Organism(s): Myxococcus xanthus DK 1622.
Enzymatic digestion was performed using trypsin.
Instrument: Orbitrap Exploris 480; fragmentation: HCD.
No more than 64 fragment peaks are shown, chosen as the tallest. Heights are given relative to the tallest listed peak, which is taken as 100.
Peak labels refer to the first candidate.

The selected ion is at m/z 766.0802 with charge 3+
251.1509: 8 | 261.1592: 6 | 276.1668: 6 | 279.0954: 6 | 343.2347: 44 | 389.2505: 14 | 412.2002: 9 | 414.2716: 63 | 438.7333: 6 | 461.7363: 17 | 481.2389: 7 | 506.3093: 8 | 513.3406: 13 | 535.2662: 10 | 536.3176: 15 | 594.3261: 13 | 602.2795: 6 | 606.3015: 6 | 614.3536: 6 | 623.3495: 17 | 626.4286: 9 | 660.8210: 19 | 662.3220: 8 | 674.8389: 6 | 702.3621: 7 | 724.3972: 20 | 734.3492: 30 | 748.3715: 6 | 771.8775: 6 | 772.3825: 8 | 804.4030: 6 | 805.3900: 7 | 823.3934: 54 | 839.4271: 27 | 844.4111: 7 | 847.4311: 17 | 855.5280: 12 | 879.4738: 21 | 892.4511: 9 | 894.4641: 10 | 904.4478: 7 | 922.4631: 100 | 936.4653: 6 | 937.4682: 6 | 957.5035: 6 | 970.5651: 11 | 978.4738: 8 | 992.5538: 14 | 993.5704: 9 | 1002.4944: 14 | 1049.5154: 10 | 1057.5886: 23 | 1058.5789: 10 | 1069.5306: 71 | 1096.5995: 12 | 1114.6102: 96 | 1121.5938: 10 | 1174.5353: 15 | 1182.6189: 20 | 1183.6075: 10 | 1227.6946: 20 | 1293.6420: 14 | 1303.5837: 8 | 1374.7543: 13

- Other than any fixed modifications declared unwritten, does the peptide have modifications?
  Nope.

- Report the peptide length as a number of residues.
  Residues: 22.

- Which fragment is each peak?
  b2: 251.1509
internal FI: 261.1592
y3: 343.2347
b8^2: 412.2002
y4: 414.2716
b9^2: 461.7363
b4: 481.2389
y5: 513.3406
b10^2: 535.2662
b5: 594.3261
y12^2: 614.3536
y6: 626.4286
b7-H2O: 748.3715
b15^2: 771.8775
b15^2 M+1: 772.3825
b8-H2O: 805.3900
b8: 823.3934
y8: 855.5280
b17^2: 892.4511
a9: 894.4641
b9-H2O: 904.4478
b9: 922.4631
y9: 970.5651
y10: 1057.5886
b10: 1069.5306
y11-H2O: 1096.5995
y11: 1114.6102
b11: 1182.6189
y12: 1227.6946
y13: 1374.7543

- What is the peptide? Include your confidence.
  {"HLTELGDGVFIGSDTQLVAPVK": 0.99}
Further peaks fit a co-eluting peptide: AILAHPEFIEGDYDTSFLTR (3+), giving y2 276.1668, y3 389.2505, b5 506.3093, y4 536.3176, y5 623.3495, y6 724.3972, y7 839.4271, b8 879.4738, b9 992.5538, y8 1002.4944, b10 1121.5938, y10 1174.5353, b12 1293.6420, y11 1303.5837